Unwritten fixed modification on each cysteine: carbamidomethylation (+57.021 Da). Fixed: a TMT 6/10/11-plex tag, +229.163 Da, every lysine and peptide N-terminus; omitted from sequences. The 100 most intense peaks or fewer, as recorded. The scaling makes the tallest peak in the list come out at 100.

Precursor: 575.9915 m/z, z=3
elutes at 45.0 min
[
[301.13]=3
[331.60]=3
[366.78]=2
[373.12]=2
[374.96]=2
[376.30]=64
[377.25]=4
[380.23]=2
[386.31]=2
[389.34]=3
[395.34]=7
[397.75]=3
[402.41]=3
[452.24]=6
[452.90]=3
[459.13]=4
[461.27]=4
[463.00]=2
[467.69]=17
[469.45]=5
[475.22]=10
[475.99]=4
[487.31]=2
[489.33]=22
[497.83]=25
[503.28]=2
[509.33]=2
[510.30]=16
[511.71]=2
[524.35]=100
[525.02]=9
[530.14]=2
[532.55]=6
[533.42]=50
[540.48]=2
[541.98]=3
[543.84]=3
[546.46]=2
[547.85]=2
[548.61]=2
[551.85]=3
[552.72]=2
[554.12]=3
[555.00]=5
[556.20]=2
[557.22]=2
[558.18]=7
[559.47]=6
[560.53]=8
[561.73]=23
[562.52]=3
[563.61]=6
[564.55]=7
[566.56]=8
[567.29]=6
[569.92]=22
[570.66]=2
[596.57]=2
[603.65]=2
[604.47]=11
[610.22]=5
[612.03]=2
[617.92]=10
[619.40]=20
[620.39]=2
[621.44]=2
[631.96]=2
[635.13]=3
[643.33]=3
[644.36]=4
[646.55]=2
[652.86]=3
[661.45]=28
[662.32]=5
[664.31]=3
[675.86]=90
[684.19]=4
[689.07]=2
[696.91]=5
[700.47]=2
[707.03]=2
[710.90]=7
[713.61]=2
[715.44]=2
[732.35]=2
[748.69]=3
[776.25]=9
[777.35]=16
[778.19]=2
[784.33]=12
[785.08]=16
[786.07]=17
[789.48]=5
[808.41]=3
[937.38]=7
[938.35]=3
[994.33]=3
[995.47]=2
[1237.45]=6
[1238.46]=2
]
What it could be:
#1 GLYTLCGAGDIK [99%]
Elemental formula: C71[13C]8H130N16[15N]2O22S | Calculated monoisotopic mass: 1724.9537 Da | Matched intensity: 58% | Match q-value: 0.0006 | Protein match: Homogentisate 1,2-dioxygenase (Hgd, O09173) | Protein's organism: Mus musculus | Precursor neutral mass: 1724.953 Da
Marked peaks: 376.30 y1 | 489.33 y2 | 604.47 y3 | 661.45 y4 | 789.48 y6 | 395.34 y6(2+) | 475.22 y7(2+) | 777.35 b5 | 937.38 b6 | 497.83 b7(2+) | 533.42 b8(2+) | 561.73 b9(2+) | 619.40 b10(2+) | 675.86 b11(2+) | 524.35 b8-18(2+) | 377.25 y1 M+1 | 662.32 y4 M+1 | 778.19 b5 M+1 | 938.35 b6 M+1

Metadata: Source organism: Mus musculus. The sample: material: liver; strain: Collaborative Cross inbred strains (mixed); mixed: 10 Collaborative Cross mice of both sexes plus pooled reference channel. The digestion used trypsin. MS/MS on Orbitrap Fusion Lumos, fragmentation by CID. Fragment masses are of low resolution, good to about 0.5 m/z.